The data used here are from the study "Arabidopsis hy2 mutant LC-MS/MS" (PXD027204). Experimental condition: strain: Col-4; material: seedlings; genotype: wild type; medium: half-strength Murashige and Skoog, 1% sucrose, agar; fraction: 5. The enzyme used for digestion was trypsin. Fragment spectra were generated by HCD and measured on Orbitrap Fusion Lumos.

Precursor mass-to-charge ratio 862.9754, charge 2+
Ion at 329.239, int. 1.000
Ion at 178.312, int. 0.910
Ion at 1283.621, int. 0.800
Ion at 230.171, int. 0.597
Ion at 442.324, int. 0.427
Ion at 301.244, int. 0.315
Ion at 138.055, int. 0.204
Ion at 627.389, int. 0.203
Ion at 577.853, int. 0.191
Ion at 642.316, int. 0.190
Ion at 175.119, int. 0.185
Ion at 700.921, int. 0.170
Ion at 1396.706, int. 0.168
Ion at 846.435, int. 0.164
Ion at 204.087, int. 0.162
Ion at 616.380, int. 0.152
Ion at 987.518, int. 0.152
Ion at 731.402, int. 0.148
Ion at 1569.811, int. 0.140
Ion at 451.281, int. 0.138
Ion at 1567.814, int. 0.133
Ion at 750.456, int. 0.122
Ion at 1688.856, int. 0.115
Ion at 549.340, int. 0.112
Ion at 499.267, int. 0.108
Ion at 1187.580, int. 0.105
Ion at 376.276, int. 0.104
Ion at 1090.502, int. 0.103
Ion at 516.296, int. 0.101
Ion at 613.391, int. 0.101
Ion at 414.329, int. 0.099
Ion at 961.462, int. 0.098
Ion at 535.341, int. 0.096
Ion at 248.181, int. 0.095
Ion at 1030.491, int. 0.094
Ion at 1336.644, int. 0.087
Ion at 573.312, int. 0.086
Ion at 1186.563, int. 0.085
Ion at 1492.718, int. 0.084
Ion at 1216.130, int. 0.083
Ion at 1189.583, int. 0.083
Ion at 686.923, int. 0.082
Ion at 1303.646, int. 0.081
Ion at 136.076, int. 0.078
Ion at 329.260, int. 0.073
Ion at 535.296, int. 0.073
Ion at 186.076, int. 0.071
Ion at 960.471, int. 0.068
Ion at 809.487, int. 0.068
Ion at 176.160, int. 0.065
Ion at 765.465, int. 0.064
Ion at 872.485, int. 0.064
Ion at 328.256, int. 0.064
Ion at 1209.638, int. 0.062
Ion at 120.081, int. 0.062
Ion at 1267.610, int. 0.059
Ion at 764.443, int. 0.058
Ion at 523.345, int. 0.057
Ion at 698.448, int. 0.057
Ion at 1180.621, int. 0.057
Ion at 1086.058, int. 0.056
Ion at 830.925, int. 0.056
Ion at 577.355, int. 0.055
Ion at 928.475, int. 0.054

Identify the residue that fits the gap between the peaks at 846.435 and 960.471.
Measured gap 114.036 versus residue mass 114.043: a match to asparagine (N).

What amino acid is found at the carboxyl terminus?
Arginine, i.e. R.

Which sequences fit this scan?
[+229.1629]-VIPPENLGC[+57.0215]PPFR, probability 99%

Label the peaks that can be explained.
175.119  y1
516.296  y4
846.435  y7
960.471  y8
1186.563  y10
1283.621  y11
642.316  y11^2
1396.706  y12
329.239  b1
442.324  b2
765.465  b5
1209.638  b9
499.267  y4-17
301.244  a1
414.329  a2
120.081  immonium F
230.171  tag ion

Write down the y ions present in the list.
y1, y4, y7, y8, y10, y11 and y12.

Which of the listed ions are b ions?
b1, b2, b5 and b9.

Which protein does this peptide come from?
Transducin/WD40 repeat-like superfamily protein (At1g29320, A0A1P8AW47), residues 4 to 16 (shared; other genes: 1).

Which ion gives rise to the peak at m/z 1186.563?
The peak at m/z 1186.563 belongs to y10, i.e. the last 10 residues (PENLGCPPFR), charge 1+.